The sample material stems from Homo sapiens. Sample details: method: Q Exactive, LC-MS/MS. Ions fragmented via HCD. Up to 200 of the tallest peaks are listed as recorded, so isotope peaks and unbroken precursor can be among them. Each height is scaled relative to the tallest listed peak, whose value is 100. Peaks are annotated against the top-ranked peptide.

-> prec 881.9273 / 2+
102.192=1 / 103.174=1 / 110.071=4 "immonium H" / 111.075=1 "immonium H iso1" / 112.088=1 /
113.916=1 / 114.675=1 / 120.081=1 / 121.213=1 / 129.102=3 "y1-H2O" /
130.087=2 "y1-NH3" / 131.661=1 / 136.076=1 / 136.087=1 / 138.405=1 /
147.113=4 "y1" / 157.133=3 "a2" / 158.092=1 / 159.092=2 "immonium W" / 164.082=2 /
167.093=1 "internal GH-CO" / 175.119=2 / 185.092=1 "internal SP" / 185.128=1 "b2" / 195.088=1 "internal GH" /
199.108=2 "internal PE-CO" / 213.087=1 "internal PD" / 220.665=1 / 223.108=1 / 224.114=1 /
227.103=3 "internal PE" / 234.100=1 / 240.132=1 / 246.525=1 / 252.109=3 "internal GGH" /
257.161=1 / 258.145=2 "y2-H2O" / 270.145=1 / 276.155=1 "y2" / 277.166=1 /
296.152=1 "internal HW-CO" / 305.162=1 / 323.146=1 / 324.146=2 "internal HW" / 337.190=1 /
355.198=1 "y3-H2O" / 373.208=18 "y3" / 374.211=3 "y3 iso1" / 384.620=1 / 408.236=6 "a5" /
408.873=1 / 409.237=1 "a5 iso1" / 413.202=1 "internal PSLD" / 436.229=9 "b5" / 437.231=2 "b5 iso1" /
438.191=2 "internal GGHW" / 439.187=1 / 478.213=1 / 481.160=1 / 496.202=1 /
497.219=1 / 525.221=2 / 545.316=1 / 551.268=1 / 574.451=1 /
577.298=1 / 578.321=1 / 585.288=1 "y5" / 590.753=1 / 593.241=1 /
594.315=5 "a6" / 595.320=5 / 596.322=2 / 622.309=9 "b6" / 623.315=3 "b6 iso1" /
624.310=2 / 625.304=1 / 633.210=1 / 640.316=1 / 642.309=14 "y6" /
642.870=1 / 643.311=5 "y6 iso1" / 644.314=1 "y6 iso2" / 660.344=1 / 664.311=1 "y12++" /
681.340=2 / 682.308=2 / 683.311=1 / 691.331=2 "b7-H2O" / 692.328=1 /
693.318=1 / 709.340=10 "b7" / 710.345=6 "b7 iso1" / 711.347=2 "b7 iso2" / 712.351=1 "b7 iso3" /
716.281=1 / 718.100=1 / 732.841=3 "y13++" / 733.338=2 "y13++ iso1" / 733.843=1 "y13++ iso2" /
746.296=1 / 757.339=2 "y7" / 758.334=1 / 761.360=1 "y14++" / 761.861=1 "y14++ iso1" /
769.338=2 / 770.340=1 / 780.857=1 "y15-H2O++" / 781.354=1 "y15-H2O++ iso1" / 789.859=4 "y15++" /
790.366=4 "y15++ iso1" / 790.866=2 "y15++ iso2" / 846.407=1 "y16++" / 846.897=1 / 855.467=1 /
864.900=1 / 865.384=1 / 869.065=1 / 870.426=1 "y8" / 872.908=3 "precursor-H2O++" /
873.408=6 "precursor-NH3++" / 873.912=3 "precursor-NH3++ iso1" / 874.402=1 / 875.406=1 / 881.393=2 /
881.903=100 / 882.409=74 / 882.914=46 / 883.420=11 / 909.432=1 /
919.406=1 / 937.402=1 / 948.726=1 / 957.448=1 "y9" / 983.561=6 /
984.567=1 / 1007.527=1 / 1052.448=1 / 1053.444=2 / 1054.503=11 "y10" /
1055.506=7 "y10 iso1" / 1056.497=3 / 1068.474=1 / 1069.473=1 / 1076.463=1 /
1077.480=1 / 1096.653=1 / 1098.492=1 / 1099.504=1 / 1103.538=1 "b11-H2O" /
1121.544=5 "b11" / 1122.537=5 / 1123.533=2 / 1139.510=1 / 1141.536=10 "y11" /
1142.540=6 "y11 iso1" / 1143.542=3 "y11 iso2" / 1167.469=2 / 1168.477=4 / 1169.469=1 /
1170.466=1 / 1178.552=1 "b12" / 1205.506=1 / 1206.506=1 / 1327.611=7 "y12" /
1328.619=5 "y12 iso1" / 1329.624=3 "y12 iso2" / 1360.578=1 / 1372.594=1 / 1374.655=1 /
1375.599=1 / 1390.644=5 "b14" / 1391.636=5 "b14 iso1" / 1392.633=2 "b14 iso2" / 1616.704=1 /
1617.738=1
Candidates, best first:
1. AIGGHWSPSLDGPDPEK	99%
Chemical formula: C78H115N21O26
Theoretical neutral mass: 1761.8322 Da
Matched intensity: 42%
Bond coverage: 15 of 16
Protein match: Cell division cycle and apoptosis regulator protein 1 (CCAR1, Q8IX12)
Protein positions: 499-515
Species: Homo sapiens
Neutral mass: 1761.840 Da